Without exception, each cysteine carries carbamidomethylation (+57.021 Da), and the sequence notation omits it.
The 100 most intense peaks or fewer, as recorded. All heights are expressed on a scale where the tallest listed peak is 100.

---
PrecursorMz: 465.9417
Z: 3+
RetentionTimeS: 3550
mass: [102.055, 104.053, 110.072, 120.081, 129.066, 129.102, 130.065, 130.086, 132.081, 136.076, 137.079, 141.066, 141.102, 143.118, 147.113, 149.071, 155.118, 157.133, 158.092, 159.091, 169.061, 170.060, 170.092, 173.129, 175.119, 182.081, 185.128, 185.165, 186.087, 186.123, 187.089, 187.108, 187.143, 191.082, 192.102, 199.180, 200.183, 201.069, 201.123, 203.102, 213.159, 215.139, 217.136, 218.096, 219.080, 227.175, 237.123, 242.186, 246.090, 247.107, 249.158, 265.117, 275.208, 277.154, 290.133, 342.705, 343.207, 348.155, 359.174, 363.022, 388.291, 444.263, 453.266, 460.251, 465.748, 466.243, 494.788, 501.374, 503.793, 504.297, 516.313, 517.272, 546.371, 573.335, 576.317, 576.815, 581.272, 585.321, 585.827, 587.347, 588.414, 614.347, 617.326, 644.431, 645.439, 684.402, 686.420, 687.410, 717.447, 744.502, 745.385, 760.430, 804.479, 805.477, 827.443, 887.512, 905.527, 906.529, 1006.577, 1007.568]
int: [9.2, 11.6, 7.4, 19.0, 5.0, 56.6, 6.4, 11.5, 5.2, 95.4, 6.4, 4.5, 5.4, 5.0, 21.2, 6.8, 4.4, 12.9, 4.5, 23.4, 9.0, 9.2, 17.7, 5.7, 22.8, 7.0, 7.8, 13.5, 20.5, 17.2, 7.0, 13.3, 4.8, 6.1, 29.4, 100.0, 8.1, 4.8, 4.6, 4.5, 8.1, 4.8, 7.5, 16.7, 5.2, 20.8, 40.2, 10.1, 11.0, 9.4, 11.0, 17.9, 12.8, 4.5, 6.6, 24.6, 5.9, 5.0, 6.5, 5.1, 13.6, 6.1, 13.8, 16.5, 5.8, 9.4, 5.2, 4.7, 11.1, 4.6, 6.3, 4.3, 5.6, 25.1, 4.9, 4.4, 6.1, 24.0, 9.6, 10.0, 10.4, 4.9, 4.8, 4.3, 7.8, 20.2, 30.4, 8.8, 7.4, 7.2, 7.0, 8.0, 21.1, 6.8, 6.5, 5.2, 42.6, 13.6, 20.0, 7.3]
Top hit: LIYTTSESILKK (99%)
Mods: none | Share of listed intensity explained: 44% | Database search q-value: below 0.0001 | Neutral mass: 1394.803 Da | Residues the ladder does not order: none
Marked peaks:
147.113  y1 +K
275.208  y2 +K
388.291  y3 +L
501.374  y4 +I
588.414  y5 +S
717.447  y6 +E
804.479  y7 +S
905.527  y8 +T
453.266  y8²⁺
1006.577  y9 +T
503.793  y9²⁺
585.321  y10²⁺ +Y
227.175  b2 +LI
129.102  y1-H2O
130.086  y1-NH3
887.512  y8-H2O
444.263  y8-H2O²⁺
494.788  y9-H2O²⁺
576.317  y10-H2O²⁺
199.180  a2
290.133  int TTS
102.055  imm(E)
136.076  imm(Y)
137.079  imm(Y) M+1
200.183  a2 M+1
504.297  y9²⁺ M+1
576.815  y10-H2O²⁺ M+1
585.827  y10²⁺ M+1
805.477  y7 M+1
906.529  y8 M+1

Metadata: The sample was prepared from Marchantia polymorpha. The sample: run type: fraction series; material: thallus with rhizoids; pooled conditions: Tak-1, Tak-2, Mpfer-1, Mpmri-1; extract: strong cation exchange fractionation; fraction: SCX fraction 8. The protease here was trypsin. Instrument: Q Exactive Plus (fragmentation by HCD).